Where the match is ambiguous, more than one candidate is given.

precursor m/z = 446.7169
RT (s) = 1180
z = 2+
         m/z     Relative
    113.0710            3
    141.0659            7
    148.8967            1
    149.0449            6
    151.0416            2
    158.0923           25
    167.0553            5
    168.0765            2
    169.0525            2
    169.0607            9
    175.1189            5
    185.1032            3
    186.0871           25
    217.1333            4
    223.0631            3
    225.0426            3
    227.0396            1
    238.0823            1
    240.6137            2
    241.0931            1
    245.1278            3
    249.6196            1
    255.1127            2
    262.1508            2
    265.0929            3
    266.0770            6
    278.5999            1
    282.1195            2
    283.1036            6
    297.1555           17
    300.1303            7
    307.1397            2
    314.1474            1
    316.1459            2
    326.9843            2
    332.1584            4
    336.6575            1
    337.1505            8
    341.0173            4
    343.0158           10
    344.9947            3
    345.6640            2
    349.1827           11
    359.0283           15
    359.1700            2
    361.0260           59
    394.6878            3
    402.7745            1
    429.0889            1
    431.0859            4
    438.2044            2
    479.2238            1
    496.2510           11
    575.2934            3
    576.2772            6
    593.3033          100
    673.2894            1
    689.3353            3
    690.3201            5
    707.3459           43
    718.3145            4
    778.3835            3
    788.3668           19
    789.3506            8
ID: NANPFSSR (0.99)
Modified residues: none
Calculated monoisotopic mass: 891.4199 Da
Explained intensity: 61%
Bond coverage: 7 of 7
Measured neutral mass: 891.419 Da
Order taken from the database: none
Fragment matches:
158.0923 → a(2)
168.0765 → b(2)-H2O
169.0607 → b(2)-NH3
175.1189 → y(1)
186.0871 → b(2)
217.1333 → PF-CO internal
245.1278 → PF internal
262.1508 → y(2)
282.1195 → b(3)-H2O
283.1036 → b(3)-NH3
297.1555 → y(5)++
300.1303 → b(3)
332.1584 → y(3)-NH3
345.6640 → y(6)-NH3++
349.1827 → y(3)
359.1700 → NPF internal
438.2044 → precursor-NH3++
479.2238 → y(4)-NH3
496.2510 → y(4)
575.2934 → y(5)-H2O
576.2772 → y(5)-NH3
593.3033 → y(5)
689.3353 → y(6)-H2O
690.3201 → y(6)-NH3
707.3459 → y(6)
718.3145 → b(7)
778.3835 → y(7)

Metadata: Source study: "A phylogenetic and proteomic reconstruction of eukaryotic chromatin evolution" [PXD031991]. Conditions of this sample: organism: Acanthamoeba castellanii; extract: acid-extracted histones. The digest was prepared with trypsin. Setup: Orbitrap Fusion Lumos, HCD.